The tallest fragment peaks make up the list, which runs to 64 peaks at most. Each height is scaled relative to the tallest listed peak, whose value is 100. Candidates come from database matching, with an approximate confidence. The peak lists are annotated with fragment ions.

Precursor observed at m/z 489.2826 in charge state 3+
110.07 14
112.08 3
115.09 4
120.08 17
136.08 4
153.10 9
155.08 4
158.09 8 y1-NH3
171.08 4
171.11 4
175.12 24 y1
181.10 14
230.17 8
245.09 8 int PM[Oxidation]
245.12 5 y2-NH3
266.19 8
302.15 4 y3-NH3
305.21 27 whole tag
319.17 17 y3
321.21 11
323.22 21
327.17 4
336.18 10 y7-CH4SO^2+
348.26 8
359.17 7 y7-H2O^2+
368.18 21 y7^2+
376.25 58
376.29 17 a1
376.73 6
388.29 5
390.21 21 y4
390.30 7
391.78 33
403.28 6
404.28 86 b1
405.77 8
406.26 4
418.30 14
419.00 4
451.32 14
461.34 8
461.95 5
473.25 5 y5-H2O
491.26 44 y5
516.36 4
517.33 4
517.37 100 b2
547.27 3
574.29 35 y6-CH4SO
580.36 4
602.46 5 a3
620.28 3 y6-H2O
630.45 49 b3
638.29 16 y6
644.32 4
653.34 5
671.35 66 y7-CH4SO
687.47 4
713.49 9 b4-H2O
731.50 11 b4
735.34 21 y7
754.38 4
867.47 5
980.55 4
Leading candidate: [TMTpro]-VILTPM[Oxidation]TAGSR
Posterior probability: 99%
Other contenders: none found
Elemental formula: C57[13C]7H113N15[15N]2O19S
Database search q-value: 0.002
Species: Homo sapiens
Neutral mass: 1464.826 Da

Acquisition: Species: Homo sapiens. The digest was prepared with trypsin. Fragmentation was carried out by HCD, with Orbitrap Exploris 480 as the instrument.